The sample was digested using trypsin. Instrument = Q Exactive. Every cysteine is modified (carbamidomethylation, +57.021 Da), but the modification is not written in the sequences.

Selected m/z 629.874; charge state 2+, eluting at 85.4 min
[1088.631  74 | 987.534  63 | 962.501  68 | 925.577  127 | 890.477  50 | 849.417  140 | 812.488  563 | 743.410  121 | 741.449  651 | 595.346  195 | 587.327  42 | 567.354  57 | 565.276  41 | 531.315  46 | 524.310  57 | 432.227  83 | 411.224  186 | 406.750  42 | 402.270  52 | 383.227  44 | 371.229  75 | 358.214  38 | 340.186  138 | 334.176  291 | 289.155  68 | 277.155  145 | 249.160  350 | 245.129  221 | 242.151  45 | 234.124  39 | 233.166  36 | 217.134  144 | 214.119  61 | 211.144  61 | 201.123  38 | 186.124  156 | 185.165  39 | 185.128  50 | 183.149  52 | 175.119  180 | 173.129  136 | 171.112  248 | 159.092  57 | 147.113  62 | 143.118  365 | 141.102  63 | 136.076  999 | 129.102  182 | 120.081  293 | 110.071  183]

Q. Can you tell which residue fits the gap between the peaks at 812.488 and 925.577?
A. The match is leucine or isoleucine (L/I): gap 113.089, residue mass 113.084.

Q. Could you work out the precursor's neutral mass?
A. 1257.733 Da, calculated as (m/z − 1.00728) × 2.

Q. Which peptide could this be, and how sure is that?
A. {"AVYIAPLEALAK": 0.99}

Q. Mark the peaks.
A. 129.10 -> y1-H2O; 136.08 -> imm Y; 143.12 -> a2; 147.11 -> y1; 171.11 -> b2; 183.15 -> int PL-CO; 185.13 -> int IA; 201.12 -> y2-NH3; 211.14 -> int PL; 249.16 -> int YI-CO; 277.16 -> int YI; 334.18 -> b3; 340.19 -> int PLE; 371.23 -> y7²⁺; 402.27 -> y4; 406.75 -> y8²⁺; 411.22 -> int APLE; 524.31 -> int PLEAL; 531.32 -> y5; 595.35 -> int PLEALA; 741.45 -> y7; 812.49 -> y8; 925.58 -> y9; 1088.63 -> y10
Probable second peptide in the scan: TGIPFLPTPMGK, charge 2, m/z 629.85; its peaks: 432.23 -> y4; 743.41 -> y7; 890.48 -> y8; 987.53 -> y9